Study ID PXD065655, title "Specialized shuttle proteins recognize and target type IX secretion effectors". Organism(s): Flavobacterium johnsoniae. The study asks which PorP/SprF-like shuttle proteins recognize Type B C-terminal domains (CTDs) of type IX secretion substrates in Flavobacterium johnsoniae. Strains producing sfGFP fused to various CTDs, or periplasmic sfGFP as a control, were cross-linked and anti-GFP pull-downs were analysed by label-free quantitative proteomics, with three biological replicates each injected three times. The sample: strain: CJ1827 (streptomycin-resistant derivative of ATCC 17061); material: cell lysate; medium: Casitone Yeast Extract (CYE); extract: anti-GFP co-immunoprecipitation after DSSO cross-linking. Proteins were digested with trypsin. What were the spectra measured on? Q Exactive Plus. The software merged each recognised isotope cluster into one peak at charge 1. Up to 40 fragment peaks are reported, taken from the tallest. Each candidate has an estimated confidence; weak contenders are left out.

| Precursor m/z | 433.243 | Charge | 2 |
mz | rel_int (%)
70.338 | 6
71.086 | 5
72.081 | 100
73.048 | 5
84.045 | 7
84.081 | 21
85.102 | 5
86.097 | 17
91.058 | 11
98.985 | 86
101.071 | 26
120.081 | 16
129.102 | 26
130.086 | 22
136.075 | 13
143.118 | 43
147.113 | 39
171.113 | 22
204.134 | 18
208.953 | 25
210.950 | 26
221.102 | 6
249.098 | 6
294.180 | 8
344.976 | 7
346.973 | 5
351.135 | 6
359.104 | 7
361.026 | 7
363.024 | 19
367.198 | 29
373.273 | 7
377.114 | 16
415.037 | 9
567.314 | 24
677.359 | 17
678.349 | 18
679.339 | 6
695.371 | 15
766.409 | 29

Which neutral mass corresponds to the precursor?
Mass (neutral) 864.471 Da, computed as (m/z − 1.00728) × 2.

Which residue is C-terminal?
K = lysine.

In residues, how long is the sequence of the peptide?
Residue count: 8.

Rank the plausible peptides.
VAQSLYGK (almost certain, 99%)

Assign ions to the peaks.
72.081  imm V
84.045  imm Q-NH3
84.081  imm K-NH3
86.097  imm L/I
101.071  imm Q
129.102  y1-H2O
130.086  y1-NH3
136.075  imm Y
143.118  a2
147.113  y1
171.113  b2
204.134  y2
367.198  y3
567.314  y5
677.359  y6-H2O
678.349  y6-NH3
695.371  y6
766.409  y7

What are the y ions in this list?
y1, y2, y3, y5, y6 and y7.

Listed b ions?
b2.

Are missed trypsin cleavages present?
The peptide contains none.